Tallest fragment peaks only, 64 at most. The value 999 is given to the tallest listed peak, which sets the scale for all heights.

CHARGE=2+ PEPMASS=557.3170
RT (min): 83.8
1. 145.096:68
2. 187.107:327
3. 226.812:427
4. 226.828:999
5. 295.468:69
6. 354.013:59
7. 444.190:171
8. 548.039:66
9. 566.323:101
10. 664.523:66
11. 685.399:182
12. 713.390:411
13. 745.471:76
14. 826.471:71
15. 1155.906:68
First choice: (tmtpro)-GFGFITPA - high, 98%
Chemical formula: C48[13C]7H81N9[15N]2O13
Monoisotopic mass: 1112.6191 Da
Backbone bonds with an ion: 4 of 7
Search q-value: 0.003
Measured neutral mass: 1112.619 Da
Order taken from the database: G1-G3, P7-A8
Fragment annotation: 713.390 b4 | 187.107 y2 | 685.399 a4 | 566.323 b3 | 826.471 b5

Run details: Enzyme used for proteolysis: trypsin. Measured on Orbitrap Fusion Lumos.